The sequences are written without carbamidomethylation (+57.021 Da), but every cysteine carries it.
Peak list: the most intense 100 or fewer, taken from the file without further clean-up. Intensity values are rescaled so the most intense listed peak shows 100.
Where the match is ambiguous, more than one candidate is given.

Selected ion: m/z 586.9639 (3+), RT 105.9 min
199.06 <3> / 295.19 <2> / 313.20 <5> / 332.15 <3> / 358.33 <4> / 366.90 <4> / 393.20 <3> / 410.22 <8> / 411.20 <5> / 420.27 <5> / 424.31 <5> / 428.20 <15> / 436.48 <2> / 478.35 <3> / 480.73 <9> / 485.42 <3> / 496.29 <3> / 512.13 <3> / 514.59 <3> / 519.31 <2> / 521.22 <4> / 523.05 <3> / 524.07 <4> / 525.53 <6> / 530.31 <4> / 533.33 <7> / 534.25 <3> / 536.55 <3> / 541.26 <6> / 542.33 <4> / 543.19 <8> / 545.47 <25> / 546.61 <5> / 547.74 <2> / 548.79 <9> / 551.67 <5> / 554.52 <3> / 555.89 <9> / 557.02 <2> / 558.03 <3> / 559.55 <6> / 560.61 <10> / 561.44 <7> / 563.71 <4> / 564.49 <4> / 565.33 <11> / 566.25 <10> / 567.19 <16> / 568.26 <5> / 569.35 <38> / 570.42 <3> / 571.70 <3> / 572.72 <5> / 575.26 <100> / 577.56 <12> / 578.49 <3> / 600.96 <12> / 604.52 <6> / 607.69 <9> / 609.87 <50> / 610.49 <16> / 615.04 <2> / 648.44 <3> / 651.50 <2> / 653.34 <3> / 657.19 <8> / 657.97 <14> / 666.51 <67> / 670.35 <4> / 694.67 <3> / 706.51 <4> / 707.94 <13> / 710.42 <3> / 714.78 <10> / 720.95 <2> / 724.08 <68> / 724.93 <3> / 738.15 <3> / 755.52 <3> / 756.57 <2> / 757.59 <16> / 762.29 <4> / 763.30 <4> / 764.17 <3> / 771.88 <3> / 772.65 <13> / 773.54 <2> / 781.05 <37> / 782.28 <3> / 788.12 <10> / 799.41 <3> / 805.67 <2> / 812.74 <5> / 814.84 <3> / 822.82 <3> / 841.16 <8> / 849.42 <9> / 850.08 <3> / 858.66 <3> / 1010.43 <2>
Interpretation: [+26.0157]-DGNDLEEIDKAITTAK (60%) / something else (40%)
Peak labels:
mz,ion
199.06,b2
313.20,b3
410.22,b4-H2O
420.27,y4
428.20,b4
480.73,y9^2
533.33,y5
534.25,y5 isotope
541.26,b5
545.47,y10^2
569.35,b10-H2O^2
600.96,y11-H2O^2
609.87,y11^2
666.51,y12^2
724.08,y13^2
781.05,y14^2
799.41,b7

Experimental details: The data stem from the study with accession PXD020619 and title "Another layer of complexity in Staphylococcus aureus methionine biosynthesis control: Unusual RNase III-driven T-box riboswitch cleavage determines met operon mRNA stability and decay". Species sampled: Staphylococcus aureus subsp. aureus str. Newman. The proteins were cleaved with trypsin. Method used for fragmentation: CID. Fragment tolerance: 0.5 m/z.